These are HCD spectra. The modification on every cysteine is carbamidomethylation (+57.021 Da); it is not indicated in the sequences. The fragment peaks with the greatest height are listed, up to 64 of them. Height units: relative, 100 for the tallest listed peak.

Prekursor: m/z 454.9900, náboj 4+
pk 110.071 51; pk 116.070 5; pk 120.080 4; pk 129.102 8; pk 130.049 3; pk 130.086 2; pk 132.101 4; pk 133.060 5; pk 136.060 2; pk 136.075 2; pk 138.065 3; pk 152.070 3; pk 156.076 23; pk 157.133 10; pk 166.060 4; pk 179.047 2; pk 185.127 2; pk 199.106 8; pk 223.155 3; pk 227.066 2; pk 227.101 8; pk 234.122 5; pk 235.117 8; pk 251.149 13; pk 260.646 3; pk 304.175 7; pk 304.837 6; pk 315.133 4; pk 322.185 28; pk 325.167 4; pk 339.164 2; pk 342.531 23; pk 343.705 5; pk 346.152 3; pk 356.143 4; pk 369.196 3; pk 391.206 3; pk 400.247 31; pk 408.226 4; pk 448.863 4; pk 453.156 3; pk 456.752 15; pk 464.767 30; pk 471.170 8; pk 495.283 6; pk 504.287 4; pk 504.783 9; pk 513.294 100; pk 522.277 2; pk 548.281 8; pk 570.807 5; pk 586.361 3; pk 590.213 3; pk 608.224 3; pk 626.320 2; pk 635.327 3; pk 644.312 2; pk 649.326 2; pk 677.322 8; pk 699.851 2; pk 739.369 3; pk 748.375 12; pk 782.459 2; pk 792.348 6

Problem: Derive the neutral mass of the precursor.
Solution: 1815.931 Da, where the mass equals 4 times (m/z − 1.00728).

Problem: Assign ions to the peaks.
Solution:
imm(H)	110.071
y1	132.101
a2	157.133
b2	185.127
internal-PE-CO	199.106
internal-LH-CO	223.155
internal-PE	227.101
internal-HP	235.117
internal-LH	251.149
b3-H2O	304.175
b3	322.185
b6++	339.164
y9+++	342.531
internal-PEE	356.143
y7++	400.247
y8++	464.767
internal-PEED	471.170
y9-H2O++	504.287
y9-NH3++	504.783
y9++	513.294
b5	548.281
y10++	570.807
y5	586.361
y11-H2O++	626.320
y11++	635.327
a6	649.326
b6	677.322
y12++	699.851
y13-H2O++	739.369
y13++	748.375
y7-NH3	782.459
b7	792.348

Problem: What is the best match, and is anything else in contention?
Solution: {"ALHPEEDPEGRQGRLL": "99%"}

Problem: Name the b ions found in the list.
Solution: b2, b3, b5, b6 and b7.